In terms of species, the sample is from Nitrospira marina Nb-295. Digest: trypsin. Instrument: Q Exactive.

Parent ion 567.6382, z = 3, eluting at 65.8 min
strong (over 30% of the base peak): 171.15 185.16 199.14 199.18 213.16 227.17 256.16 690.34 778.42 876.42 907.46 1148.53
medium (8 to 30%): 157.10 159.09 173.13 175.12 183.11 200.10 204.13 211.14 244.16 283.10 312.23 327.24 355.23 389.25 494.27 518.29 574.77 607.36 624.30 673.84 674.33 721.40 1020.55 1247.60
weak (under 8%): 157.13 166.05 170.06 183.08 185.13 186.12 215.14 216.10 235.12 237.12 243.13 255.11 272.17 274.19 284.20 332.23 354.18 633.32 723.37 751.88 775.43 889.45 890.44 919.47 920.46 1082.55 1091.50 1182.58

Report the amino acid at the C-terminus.
K, lysine.

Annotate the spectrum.
159.09 -> Imm-W; 186.12 -> y2-H2O; 204.13 -> y2; 332.23 -> y3; 389.25 -> y4; 518.29 -> y5; 574.77 -> y11++; 633.32 -> y6; 690.34 -> y7; 876.42 -> y8; 1091.50 -> y10; 1148.53 -> y11

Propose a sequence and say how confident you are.
1. NLVIIGSQWGDEGKGK: 99%

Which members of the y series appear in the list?
y2, y3, y4, y5, y6, y7, y8, y10 and y11.

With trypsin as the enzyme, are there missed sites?
Total missed: 1 (after K14).

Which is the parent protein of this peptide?
Adenylosuccinate synthetase (purA, A0ABM8RHR3, Nitrospira defluvii), residues 3 to 18.